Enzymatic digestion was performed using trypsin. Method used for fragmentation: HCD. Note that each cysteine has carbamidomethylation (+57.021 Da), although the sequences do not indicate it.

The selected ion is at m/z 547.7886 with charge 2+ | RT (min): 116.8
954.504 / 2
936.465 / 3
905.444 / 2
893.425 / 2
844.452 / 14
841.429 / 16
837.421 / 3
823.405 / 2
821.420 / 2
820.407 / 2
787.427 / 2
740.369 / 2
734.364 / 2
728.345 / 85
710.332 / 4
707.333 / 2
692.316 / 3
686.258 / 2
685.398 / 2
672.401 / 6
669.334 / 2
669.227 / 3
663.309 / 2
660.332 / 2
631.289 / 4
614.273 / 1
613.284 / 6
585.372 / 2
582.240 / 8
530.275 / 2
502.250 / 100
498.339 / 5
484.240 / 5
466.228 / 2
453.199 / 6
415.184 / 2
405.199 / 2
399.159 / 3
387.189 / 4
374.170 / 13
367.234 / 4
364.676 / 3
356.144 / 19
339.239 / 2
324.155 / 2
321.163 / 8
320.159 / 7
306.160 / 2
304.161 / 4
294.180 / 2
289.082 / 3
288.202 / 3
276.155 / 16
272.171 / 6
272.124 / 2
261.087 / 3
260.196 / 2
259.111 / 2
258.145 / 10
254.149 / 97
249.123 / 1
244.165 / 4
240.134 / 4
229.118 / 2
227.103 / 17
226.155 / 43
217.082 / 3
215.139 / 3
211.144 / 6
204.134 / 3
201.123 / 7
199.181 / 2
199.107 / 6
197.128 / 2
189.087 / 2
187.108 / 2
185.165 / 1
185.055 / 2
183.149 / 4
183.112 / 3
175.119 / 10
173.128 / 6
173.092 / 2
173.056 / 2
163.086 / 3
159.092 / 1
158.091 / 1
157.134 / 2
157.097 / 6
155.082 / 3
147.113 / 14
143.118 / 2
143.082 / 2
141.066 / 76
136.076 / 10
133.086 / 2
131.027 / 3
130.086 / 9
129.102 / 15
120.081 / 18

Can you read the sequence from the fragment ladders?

The precursor at m/z 547.7886 with charge 2+ has a neutral mass of 1093.563 Da.

y ladder, starting at 19.018 for water plus a proton, read from the C-terminus:
y1 147.113: +128.095 = K
y2 276.155: +129.042 = E
y3 405.199: +129.044 = E
y4 502.250: +97.051 = P
y5 631.289: +129.039 = E
y6 728.345: +97.056 = P
y7 841.429: +113.084 = L/I
y8 954.504: +113.075 = L/I
Remaining mass between the last y ion and MH+: 140.07 = P with the terminal +43.01

The b ladder begins at 1.007 (a proton) and is read from the N-terminus:
b1 141.066: +140.059 = P with the terminal +43.01
b2 254.149: +113.083 = L/I
b3 367.234: +113.085 = L/I

Peptide: [+43.0058]-PLLPEPEEK | calculated mass: 1093.566 Da. Note that the steps do not separate L from I.

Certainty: firm
Labelled peaks:
y1-H2O 129.102
y1-NH3 130.086
b1 141.066
y1 147.113
int(LP-CO) 183.149
int(PE-CO) 199.107
int(LP) 211.144
a2 226.155
int(PE) 227.103
b2 254.149
y2-H2O 258.145
y2 276.155
int(PEP) 324.155
a3 339.239
int(EPE) 356.144
y6^2+ 364.676
b3 367.234
y3-H2O 387.189
y3 405.199
int(PEPE) 453.199
y4-H2O 484.240
y4 502.250
int(PEPEE) 582.240
y5-H2O 613.284
y5 631.289
y6-H2O 710.332
y6 728.345
y7 841.429
y8 954.504